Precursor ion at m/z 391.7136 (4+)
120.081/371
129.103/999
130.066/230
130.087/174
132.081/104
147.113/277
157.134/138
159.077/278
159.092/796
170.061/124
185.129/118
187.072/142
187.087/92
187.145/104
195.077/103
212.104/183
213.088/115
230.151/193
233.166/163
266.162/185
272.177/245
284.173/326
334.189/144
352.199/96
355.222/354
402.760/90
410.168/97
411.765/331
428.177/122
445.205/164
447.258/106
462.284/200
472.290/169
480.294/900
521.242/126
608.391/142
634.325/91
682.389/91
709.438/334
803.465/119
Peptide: NPDTQWITKPVHK (prob. 0.99)
Modified residues: none | Precursor error: +3.0 ppm | Explained intensity: 66% | Bonds covered: 8 of 12 | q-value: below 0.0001 | Species: Homo sapiens | Order taken from the database: N1-P2, D3-T4, Q5-W6, P10-V11
Peak labels: 129.103 is y1-18 | 130.087 is y1-17 | 147.113 is y1 | 159.092 is imm. W | 195.077 is b2-17 | 212.104 is b2 | 213.088 is PD internal | 230.151 is TK internal | 266.162 is y2-18 | 284.173 is y2 | 334.189 is PVH internal | 355.222 is y6^2+ | 402.760 is y7-18^2+ | 410.168 is b4-18 | 411.765 is y7^2+ | 428.177 is b4 | 462.284 is y4-18 | 480.294 is y4 | 608.391 is y5 | 709.438 is y6

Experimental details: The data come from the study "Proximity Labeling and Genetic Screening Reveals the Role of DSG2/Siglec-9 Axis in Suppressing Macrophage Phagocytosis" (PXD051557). Species of origin: Homo sapiens. Sample conditions: strain: A375 melanoma cell line; material: cells; extract: streptavidin enrichment of biotinylated proteins. For digestion, trypsin was used. Acquired on Q Exactive with HCD.